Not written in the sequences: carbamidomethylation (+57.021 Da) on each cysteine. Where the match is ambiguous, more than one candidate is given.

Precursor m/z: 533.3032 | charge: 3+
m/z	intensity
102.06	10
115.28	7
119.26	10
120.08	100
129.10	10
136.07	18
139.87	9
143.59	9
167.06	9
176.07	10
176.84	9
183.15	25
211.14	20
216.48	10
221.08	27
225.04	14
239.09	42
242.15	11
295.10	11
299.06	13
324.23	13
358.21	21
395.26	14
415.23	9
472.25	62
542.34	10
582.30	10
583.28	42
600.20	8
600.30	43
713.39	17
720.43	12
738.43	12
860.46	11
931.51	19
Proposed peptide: ETLPLLAFLQGGPGGK [90%]
Precursor mass error: +0.1 ppm
Observed mass: 1596.888 Da
Residues the ladder does not order: E1-L6, P13-K16
Fragment ions:
mz,ion
120.08,imm. F
472.25,y6
600.30,y7
583.28,y7-NH3
183.15,int LP-CO
358.21,y4
211.14,int LP
931.51,y10
713.39,y8
395.26,int PLLA
324.23,int LPL
738.43,b7
720.43,b7-H2O
860.46,y9
242.15,int LQ
129.10,y1-H2O
102.06,a1
415.23,y5

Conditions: Protein digestion was performed with trypsin. Instrument: Orbitrap Exploris 480; fragmentation: HCD.